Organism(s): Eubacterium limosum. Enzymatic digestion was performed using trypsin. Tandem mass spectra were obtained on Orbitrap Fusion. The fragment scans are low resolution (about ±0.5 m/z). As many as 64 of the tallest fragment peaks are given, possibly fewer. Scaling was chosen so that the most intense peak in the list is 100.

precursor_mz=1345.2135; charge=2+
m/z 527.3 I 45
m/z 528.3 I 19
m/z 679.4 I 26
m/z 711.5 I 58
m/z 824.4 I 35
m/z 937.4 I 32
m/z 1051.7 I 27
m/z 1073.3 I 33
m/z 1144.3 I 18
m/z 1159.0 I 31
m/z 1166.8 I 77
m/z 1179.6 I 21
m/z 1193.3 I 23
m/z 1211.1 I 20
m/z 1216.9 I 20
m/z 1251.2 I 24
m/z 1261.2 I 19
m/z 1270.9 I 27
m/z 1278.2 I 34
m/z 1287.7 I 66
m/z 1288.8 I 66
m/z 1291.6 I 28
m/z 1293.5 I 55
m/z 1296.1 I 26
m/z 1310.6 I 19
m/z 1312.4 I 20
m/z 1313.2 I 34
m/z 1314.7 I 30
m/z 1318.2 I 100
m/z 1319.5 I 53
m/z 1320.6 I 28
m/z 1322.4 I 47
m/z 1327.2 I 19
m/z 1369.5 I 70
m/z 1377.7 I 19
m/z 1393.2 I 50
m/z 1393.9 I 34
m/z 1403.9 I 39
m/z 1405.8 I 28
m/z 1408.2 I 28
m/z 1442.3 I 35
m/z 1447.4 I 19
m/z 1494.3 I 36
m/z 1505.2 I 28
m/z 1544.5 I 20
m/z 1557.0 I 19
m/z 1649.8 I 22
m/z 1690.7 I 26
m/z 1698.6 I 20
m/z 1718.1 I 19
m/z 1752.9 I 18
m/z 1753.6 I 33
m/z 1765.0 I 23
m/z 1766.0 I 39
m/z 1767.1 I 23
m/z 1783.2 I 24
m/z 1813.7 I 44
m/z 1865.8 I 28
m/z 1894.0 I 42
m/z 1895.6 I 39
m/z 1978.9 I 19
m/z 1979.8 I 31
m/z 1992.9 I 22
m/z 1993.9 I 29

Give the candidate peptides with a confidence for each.
EDIPEIVEDEQVNEIIIALPSVPK
Est. probability: 99%
Competing matches: -

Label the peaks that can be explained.
y5 (527.3); y5 13C (528.3); b6-H2O (679.4); y7 (711.5); y8 (824.4); y9 (937.4); y21++ (1166.8); y11 (1179.6); y12 (1293.5); y15 (1649.8); b15 (1752.9); y16 (1765.0); b16 (1865.8); y17 (1894.0); b17 (1978.9); y18 (1992.9); y18 13C (1993.9)

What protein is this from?
Nucleoside-diphosphate sugar epimerase/dehydratase (PTZ04_20190, A0ABT5UUZ1), residues 197 to 220; number of other genes with the same peptide: 1.

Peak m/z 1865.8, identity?
The peak at m/z 1865.8 belongs to b16, i.e. the first 16 residues (EDIPEIVEDEQVNEII), charge 1+.